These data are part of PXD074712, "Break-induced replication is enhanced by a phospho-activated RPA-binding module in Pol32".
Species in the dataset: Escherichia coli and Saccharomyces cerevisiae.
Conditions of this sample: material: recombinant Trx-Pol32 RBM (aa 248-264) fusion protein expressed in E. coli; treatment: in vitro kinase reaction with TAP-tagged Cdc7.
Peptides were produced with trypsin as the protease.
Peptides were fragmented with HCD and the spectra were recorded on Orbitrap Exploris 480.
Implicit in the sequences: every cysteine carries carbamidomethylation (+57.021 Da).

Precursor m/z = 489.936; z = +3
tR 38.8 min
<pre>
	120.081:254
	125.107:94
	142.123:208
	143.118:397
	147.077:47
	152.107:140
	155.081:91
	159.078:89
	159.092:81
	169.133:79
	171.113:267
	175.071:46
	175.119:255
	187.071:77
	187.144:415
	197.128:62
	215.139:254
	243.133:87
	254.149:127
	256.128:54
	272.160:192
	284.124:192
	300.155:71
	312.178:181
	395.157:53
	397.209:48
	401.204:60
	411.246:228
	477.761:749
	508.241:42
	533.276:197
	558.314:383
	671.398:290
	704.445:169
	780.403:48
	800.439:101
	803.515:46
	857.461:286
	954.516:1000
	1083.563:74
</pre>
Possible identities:
#1 LTGLEPGELFVHR: near certain
Intensity explained: 85%
Bond coverage: 11 of 12
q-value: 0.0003
Protein match: Carbonic anhydrase 2 (can, P61517)
Protein positions: 52-64
Species: Escherichia coli
Precursor neutral mass: 1466.786 Da
Residues the ladder does not order: L1-T2
Peak labels:
<pre>
	120.081:254 = imm. F
	125.107:94 = n/a
	142.123:208 = n/a
	143.118:397 = GL-CO internal
	147.077:47 = n/a
	152.107:140 = n/a
	155.081:91 = PG internal
	159.078:89 = TG internal
	159.092:81 = n/a
	169.133:79 = n/a
	171.113:267 = GL internal
	175.071:46 = n/a
	175.119:255 = y1
	187.071:77 = GE internal
	187.144:415 = a2
	197.128:62 = b2-H2O
	215.139:254 = b2
	243.133:87 = LE internal
	254.149:127 = b3-H2O
	256.128:54 = n/a
	272.160:192 = b3
	284.124:192 = EPG internal
	300.155:71 = GLE internal
	312.178:181 = y2
	395.157:53 = n/a
	397.209:48 = GLEP internal
	401.204:60 = TGLE internal
	411.246:228 = y3
	477.761:749 = y8^2+
	508.241:42 = n/a
	533.276:197 = y9-H2O^2+
	558.314:383 = y4
	671.398:290 = y5
	704.445:169 = n/a
	780.403:48 = n/a
	800.439:101 = y6
	803.515:46 = n/a
	857.461:286 = y7
	954.516:1000 = y8
	1083.563:74 = y9
</pre>